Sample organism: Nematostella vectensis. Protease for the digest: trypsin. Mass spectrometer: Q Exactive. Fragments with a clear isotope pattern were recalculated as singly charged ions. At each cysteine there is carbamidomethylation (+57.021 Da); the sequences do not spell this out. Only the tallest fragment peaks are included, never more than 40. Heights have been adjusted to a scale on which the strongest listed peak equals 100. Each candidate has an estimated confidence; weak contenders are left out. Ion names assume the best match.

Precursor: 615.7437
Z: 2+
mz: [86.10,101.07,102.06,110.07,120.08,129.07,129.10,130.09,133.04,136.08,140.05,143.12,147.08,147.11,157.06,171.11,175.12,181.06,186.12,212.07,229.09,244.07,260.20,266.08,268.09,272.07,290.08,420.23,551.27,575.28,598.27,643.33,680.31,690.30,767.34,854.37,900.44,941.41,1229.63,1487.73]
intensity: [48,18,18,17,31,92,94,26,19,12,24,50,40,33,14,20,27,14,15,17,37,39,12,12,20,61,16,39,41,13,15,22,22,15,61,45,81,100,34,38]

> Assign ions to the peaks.
941.41 → y8
129.10 → y1-18
272.07 → b2-18
767.34 → y6
86.10 → Imm-L/I
854.37 → y7
551.27 → y4
420.23 → y3
147.11 → y1
130.09 → y1-17
680.31 → y5
133.04 → Imm-C(cam)
102.06 → a1
290.08 → b2
260.20 → y2

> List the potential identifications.
ECSSSEMCLK, very high

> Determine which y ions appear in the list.
y1, y2, y3, y4, y5, y6, y7 and y8.

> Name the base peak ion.
Peak at m/z 941.41, assigned y8: the last 8 residues (SSSEMCLK), charge 1+.